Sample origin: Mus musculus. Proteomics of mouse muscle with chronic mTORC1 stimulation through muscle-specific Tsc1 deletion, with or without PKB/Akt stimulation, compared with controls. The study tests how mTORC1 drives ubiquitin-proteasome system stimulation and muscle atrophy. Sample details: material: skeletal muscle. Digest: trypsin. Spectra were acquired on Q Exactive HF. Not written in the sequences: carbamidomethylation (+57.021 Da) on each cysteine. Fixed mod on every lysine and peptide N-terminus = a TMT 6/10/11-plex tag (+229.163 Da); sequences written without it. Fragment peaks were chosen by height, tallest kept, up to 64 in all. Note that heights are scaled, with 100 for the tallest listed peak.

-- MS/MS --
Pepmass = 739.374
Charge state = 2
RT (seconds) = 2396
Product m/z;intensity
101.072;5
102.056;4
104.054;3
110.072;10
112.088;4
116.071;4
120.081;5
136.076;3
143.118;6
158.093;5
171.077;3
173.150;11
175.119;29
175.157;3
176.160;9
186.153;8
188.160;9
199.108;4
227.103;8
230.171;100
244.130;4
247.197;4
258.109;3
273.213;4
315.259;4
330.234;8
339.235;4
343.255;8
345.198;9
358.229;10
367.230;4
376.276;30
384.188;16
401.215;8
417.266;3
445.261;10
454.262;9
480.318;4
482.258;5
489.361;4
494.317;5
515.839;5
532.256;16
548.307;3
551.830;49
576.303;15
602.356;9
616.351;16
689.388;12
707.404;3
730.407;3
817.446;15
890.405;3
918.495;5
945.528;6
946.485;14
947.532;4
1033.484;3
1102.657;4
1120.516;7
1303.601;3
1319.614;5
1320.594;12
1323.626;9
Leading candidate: QSMLQEMPER
Confidence: 0.99
Modifications: only the fixed ones | Formula: C58[13C]4H105N16[15N]O20S2 | Matched intensity: 49% | Protein match: Ubiquinol-cytochrome-c reductase complex assembly factor 3 (Uqcc3, Q8K2T4) | Location: 36-45 | Residues whose order the peaks leave open: P8-E9
Fragment assignments: [(101.07, "imm(Q)"), (102.06, "imm(E)"), (104.05, "imm(M)"), (112.09, "imm(R-NH3)"), (158.09, "y1-NH3"), (175.12, "y1"), (230.17, "whole tag"), (330.23, "a1"), (358.23, "b1"), (384.19, "y3-NH3"), (401.22, "y3"), (417.27, "a2"), (445.26, "b2"), (532.26, "y4"), (548.31, "a3"), (576.30, "b3"), (689.39, "b4"), (817.45, "b5"), (918.50, "a6"), (946.49, "b6"), (1033.48, "y8"), (1120.52, "y9")]